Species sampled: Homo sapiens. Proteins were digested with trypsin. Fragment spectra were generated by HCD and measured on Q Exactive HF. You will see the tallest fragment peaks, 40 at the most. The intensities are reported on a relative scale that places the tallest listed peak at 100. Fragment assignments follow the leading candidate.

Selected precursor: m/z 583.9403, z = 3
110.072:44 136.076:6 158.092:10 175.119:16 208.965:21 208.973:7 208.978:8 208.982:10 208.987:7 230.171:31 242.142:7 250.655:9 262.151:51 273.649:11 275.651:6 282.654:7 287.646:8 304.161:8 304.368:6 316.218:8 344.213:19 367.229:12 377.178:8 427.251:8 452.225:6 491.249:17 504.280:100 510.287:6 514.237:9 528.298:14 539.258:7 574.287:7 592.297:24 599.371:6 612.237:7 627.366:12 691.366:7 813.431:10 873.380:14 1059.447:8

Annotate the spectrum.
175.119 is y1 +R, 262.151 is y2 +S, 377.178 is y3 +D, 514.237 is y4 +H, 873.380 is y8, 1059.447 is y10 +AD, 344.213 is b1 +(+229.16)-N, 491.249 is b2 +M(+15.99), 592.297 is b3 +T, 691.366 is b4 +V, 158.092 is y1-NH3, 427.251 is b2-CH4SO, 528.298 is b3-CH4SO, 574.287 is b3-H2O, 627.366 is b4-CH4SO, 813.431 is b6-CH4SO, 316.218 is a1, 110.072 is imm(H), 230.171 is intact tag

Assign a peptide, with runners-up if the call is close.
  (+229.16)-NM(+15.99)TVADSGTNHDSR | very strong, 99%

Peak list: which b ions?
b1, b2, b3 and b4.

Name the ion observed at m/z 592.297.
Ion: b3. m/z: 592.297. Corresponds to the first 3 residues (NMT), charge 1+.